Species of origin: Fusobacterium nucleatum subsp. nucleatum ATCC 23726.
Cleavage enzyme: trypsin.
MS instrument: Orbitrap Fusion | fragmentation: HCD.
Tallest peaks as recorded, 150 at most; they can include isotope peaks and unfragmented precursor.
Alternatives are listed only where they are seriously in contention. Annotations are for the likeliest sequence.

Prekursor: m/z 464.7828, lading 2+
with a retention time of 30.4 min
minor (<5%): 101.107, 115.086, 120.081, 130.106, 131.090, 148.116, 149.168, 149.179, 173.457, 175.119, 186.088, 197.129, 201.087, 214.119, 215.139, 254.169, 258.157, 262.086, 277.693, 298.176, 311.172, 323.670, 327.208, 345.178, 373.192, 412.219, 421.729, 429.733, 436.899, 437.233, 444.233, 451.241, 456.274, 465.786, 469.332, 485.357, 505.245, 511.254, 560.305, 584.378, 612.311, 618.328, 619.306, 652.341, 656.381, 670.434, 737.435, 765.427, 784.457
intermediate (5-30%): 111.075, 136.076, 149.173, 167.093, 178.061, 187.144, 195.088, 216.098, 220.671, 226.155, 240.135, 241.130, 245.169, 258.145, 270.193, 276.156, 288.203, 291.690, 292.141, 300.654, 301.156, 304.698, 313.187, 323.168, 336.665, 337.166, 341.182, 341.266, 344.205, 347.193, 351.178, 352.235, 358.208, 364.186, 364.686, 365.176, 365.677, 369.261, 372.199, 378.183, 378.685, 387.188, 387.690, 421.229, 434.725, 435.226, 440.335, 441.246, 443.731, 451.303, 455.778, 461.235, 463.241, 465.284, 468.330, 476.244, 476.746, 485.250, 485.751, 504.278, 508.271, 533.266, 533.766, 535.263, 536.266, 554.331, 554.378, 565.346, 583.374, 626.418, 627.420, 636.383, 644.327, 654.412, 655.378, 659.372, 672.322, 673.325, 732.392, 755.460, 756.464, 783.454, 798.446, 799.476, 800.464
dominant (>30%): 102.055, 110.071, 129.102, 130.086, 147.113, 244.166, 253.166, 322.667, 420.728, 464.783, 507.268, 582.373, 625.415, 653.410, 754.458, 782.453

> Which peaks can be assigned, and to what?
{"147.113": "y1 +K", "276.156": "y2 +E", "347.193": "y3 +A", "461.235": "y4 +N", "560.305": "y5 +V", "659.372": "y6 +V", "270.193": "b2 +IR", "369.261": "b3 +V", "468.330": "b4 +V", "582.373": "b5 +N", "291.690": "b5^2+", "653.410": "b6 +A", "327.208": "b6^2+", "782.453": "b7 +E", "129.102": "y1-H2O", "130.086": "y1-NH3", "258.145": "y2-H2O", "798.446": "y7-NH3", "253.166": "b2-NH3", "352.235": "b3-NH3", "451.303": "b4-NH3", "226.155": "b4-NH3^2+", "565.346": "b5-NH3", "636.383": "b6-NH3", "765.427": "b7-NH3", "341.266": "a3", "440.335": "a4", "554.378": "a5", "625.415": "a6", "754.458": "a7", "455.778": "parent-H2O^2+", "456.274": "parent-NH3^2+", "464.783": "parent^2+", "313.187": "int VVN", "101.107": "immonium K", "102.055": "immonium E", "130.106": "y1-H2O isotope", "131.090": "y1-NH3 isotope", "148.116": "y1 isotope", "254.169": "b2-NH3 isotope", "465.284": "parent^2+ isotope", "465.786": "parent^2+ 2nd isotope", "469.332": "b4 isotope", "583.374": "b5 isotope", "584.378": "b5 2nd isotope", "626.418": "a6 isotope", "627.420": "a6 2nd isotope", "654.412": "b6 isotope", "755.460": "a7 isotope", "756.464": "a7 2nd isotope", "783.454": "b7 isotope", "784.457": "b7 2nd isotope"}

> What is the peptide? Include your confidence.
IRVVNAEK, near certain, 99%
Likely also present: TRNYHTLM[Oxidation]NPK (3+, m/z 464.24): y2 244.166, b2 258.157, y3 358.208, b3 372.199, y4 505.245, b4 535.263, y5 618.328, b5 672.322